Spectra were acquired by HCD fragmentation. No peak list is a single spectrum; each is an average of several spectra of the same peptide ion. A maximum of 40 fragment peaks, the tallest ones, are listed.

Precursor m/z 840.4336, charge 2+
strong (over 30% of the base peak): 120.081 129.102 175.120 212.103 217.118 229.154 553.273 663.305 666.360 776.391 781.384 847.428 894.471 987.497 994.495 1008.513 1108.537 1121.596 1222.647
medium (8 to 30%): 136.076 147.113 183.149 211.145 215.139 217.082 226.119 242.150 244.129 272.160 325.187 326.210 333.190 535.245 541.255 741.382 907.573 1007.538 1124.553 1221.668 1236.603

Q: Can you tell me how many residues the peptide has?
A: Peptide length = 15 residues.

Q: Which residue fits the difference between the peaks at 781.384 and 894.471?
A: A gap of 113.087 fits leucine or isoleucine (L/I), residue mass 113.084.

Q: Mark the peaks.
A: y1 +R (175.12); y5 (553.27); y6 +L (666.36); y7 +N[+0.9840] (781.38); y8 +L (894.47); y9 +N (1008.51); y10 +I (1121.60); y11 +T (1222.65); b2 +TD (217.08); imm Y (136.08)

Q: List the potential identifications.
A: TDLQTINLN[+0.9840]LSGAYR - confident